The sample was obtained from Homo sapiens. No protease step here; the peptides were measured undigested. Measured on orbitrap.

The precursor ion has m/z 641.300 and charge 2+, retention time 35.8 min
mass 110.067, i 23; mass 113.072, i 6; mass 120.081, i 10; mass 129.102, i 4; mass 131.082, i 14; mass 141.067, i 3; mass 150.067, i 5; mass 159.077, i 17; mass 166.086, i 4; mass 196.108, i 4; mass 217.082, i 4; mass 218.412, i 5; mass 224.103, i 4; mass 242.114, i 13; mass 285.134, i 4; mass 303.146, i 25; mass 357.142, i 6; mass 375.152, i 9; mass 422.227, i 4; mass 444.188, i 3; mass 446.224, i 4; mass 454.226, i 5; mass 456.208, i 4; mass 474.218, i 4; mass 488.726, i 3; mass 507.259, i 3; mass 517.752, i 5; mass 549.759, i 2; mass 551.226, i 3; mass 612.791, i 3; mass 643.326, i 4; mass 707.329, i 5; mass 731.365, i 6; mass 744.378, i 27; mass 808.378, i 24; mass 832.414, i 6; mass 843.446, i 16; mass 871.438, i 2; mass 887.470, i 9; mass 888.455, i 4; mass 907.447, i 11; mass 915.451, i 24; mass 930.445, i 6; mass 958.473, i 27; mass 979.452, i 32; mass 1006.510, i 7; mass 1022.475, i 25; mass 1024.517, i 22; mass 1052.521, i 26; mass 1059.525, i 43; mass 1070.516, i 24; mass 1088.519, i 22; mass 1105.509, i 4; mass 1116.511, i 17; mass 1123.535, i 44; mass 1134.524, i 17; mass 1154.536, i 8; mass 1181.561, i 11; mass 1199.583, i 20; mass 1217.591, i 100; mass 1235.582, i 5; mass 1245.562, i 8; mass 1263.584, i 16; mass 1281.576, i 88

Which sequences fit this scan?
{"GTTDVTRTM[Oxidation]HF": 0.99}

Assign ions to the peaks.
[(120.081, "imm. F"), (131.082, "a2"), (141.067, "b2-H2O"), (159.077, "b2"), (166.086, "y1"), (242.114, "b3-H2O"), (285.134, "y2-H2O"), (303.146, "y2"), (357.142, "b4-H2O"), (375.152, "b4"), (422.227, "y7-CH4SO++"), (446.224, "a5"), (454.226, "y7++"), (456.208, "b5-H2O"), (474.218, "b5"), (549.759, "b10-H2O++"), (551.226, "y4"), (612.791, "y10++"), (707.329, "y5"), (731.365, "b7"), (744.378, "y6-CH4SO"), (808.378, "y6"), (832.414, "b8"), (843.446, "y7-CH4SO"), (907.447, "y7"), (915.451, "b9-CH4SO"), (958.473, "y8-CH4SO"), (979.452, "b9"), (1022.475, "y8"), (1059.525, "y9-CH4SO"), (1088.519, "a10"), (1105.509, "y9-H2O"), (1116.511, "b10")]

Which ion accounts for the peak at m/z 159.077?
m/z 159.077 = b2; the first 2 residues (GT), charge 1+.

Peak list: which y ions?
y1, y2, y4, y5, y6, y7, y8 and y10.

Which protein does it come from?
Xaa-Pro aminopeptidase 1 (XPNPEP1, Q9NQW7), residues 423 to 433.